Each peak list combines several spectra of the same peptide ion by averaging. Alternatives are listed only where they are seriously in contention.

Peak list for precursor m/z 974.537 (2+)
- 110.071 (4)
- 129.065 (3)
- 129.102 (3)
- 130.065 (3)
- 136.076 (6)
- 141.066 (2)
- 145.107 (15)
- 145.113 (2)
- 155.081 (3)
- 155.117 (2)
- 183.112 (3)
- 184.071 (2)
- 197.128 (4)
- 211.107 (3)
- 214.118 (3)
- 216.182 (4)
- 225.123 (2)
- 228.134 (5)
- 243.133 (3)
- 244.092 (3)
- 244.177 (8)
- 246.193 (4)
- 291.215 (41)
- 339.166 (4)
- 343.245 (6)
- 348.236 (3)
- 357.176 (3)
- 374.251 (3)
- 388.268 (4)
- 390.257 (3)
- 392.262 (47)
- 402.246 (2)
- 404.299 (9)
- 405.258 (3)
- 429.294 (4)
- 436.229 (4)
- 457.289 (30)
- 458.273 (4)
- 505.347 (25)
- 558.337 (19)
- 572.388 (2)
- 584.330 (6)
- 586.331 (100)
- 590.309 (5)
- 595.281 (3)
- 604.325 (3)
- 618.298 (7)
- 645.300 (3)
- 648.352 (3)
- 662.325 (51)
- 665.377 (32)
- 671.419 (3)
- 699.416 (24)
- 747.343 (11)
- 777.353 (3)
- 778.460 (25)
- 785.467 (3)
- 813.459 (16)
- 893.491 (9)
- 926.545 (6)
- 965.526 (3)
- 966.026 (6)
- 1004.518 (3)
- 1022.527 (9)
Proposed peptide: (+144.10)-VVNEINIEDLC(+57.02)LTK(+144.10)
Match probability: 0.99
Modified residues: an iTRAQ 4-plex tag on the N-terminus, carbamidomethylation on C11 and an iTRAQ 4-plex tag on K14; Calculated monoisotopic mass: 1947.0590 Da; Cleavages seen: 13 of 13; Order not shown by the fragments: none
Fragment assignments: 291.22 [y1], 392.26 [y2], 505.35 [y3], 665.38 [y4], 778.46 [y5], 893.49 [y6], 1022.53 [y7], 244.18 [b1], 343.25 [b2], 457.29 [b3], 586.33 [b4], 699.42 [b5], 813.46 [b6], 926.55 [b7], 374.25 [y2-H2O], 648.35 [y4-NH3], 1004.52 [y7-H2O], 216.18 [a1], 429.29 [a3], 558.34 [a4], 671.42 [a5], 785.47 [a6], 965.53 [p-H2O++], 966.03 [p-NH3++], 214.12 [int. VN], 225.12 [int. EI-H2O], 228.13 [int. IN], 243.13 [int. EI], 244.09 [int. NE], 339.17 [int. NEI-H2O], 357.18 [int. NEI], 145.11 [tag ion]

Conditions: The analysed material came from Plasmodium falciparum. Fragmented using HCD.